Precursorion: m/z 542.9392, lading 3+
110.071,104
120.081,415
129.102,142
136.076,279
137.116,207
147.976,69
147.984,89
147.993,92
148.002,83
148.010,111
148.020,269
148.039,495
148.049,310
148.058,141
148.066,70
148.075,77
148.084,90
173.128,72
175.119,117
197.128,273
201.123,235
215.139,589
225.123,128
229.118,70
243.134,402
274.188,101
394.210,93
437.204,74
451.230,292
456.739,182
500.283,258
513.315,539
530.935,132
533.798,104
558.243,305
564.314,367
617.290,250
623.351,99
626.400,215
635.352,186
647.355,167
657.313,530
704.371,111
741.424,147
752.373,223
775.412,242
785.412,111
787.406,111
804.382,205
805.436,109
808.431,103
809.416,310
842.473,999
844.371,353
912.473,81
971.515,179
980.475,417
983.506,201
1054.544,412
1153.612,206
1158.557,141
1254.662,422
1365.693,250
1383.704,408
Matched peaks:
- 110.071: immonium H
- 120.081: immonium F
- 137.116: y1-18
- 451.230: b4
- 558.243: y4
- 564.314: b5
- 635.352: b6
- 657.313: y5
- 704.371: b7-18
- 804.382: y6
Proposed peptides:
1. HAELIASTFVDQC(+57.02)K(+8.01) (prob. 0.90)
Molecular formula: C64[13C]6H111N17[15N]2O23S
From protein: Ataxin-10 (ATXN10, Q9UBB4)
Stretches of unproven order: H1-L4, S7-T8, D11-K14

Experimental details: This sample is of Homo sapiens origin. Jurkat-PD-1-OST cells mixed with SILAC heavy (Lys8/Arg10) Raji cells plus SEE, lysed in n-dodecyl-β-maltoside, Strep-Tactin affinity purification, trypsin digestion; Orbitrap Fusion Lumos HCD data-dependent acquisition. Experimental condition: strain: Jurkat T cells with heavy-labelled Raji B cells; material: PD-1-OST affinity-purified complexes from cell lysate; extract: Strep-Tactin affinity purification. The digesting enzyme was trypsin. MS/MS acquired on Orbitrap Fusion Lumos. Note that fragments of known charge are reported as if singly charged.